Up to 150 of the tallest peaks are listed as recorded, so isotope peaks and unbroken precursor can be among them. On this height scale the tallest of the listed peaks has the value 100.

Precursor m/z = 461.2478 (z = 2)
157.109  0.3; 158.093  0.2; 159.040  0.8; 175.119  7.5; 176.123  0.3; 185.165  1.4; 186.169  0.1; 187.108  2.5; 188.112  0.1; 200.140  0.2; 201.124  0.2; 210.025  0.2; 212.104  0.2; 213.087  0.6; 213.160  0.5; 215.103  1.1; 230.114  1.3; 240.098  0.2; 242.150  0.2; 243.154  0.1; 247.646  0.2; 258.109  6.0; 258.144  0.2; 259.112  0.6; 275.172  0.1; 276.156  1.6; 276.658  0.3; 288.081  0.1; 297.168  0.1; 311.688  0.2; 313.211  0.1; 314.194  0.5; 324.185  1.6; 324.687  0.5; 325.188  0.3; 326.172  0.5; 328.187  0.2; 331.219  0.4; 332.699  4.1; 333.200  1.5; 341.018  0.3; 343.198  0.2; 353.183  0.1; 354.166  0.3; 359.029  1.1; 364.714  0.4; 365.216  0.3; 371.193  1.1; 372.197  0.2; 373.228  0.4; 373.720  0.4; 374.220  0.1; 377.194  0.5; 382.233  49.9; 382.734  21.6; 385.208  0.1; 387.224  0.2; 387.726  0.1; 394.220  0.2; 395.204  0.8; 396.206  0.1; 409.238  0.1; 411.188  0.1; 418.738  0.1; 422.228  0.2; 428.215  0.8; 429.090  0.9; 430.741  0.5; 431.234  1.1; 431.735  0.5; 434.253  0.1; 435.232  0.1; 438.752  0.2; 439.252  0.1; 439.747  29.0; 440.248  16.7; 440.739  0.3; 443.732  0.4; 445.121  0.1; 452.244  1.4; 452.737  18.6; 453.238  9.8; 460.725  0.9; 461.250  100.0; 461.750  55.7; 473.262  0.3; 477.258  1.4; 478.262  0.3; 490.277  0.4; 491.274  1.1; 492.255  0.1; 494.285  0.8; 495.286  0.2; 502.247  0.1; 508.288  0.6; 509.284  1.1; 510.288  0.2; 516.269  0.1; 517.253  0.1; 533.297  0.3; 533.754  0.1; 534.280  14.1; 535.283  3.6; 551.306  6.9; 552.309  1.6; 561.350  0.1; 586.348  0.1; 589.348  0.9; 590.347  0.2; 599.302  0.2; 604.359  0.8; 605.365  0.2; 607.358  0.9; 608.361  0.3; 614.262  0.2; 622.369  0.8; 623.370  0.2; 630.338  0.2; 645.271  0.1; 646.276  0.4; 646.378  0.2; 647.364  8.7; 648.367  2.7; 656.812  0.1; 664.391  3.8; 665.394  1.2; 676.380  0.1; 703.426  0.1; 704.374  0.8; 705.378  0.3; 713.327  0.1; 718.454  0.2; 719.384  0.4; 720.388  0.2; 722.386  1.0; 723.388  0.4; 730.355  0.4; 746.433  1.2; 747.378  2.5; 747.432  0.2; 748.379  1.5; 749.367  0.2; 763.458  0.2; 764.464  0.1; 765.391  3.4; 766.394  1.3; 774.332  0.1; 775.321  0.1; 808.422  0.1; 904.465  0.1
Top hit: (carb)-DVLGYRR - probable, 85%; alternatively something else - unlikely, 15%
Intensity explained: 81%
Cleavages seen: 6 of 6
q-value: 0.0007
Protein: Reductive dehalogenase (rdhA, A0A916KLH3)
Residues: 138-144
Neutral mass: 920.481 Da
Fragment matches: 157.109 y1-18, 158.093 y1-17, 159.040 b1, 175.119 y1, 176.123 y1 iso1, 185.165 internal VL-28, 186.169 internal VL-28 iso1, 213.160 internal VL, 230.114 a2, 240.098 b2-18, 258.109 b2, 259.112 b2 iso1, 276.156 y4(2+), 276.658 y4(2+) iso1, 313.211 y2-18, 314.194 y2-17, 324.185 y5-17(2+), 324.687 y5-17(2+) iso1, 325.188 y5-17(2+) iso2, 331.219 y2, 332.699 y5(2+), 333.200 y5(2+) iso1, 343.198 a3, 353.183 b3-18, 371.193 b3, 372.197 b3 iso1, 373.720 y6-17(2+), 374.220 y6-17(2+) iso1, 377.194 internal GYR, 382.233 y6(2+), 382.734 y6(2+) iso1, 428.215 b4, 452.244 parent-18(2+), 452.737 parent-17(2+), 453.238 parent-17(2+) iso1, 461.250 parent(2+), 461.750 parent(2+) iso1, 477.258 y3-17, 478.262 y3-17 iso1, 490.277 internal LGYR, 494.285 y3, 495.286 y3 iso1, 533.297 y4-18, 534.280 y4-17, 535.283 y4-17 iso1, 551.306 y4, 552.309 y4 iso1, 647.364 y5-17, 648.367 y5-17 iso1, 664.391 y5, 665.394 y5 iso1, 719.384 a6, 720.388 a6 iso1, 730.355 b6-17, 746.433 y6-17, 747.378 b6, 747.432 y6-17 iso1, 748.379 b6 iso1, 763.458 y6, 764.464 y6 iso1

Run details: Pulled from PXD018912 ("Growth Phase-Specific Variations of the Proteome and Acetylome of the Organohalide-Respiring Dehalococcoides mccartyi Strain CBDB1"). This one is from Dehalococcoides mccartyi CBDB1. Sample conditions: strain: CBDB1; material: cells; medium: carbonate-buffered synthetic medium with acetate, hydrogen and 1,2,3-trichlorobenzene. Enzymatic digestion was performed using trypsin.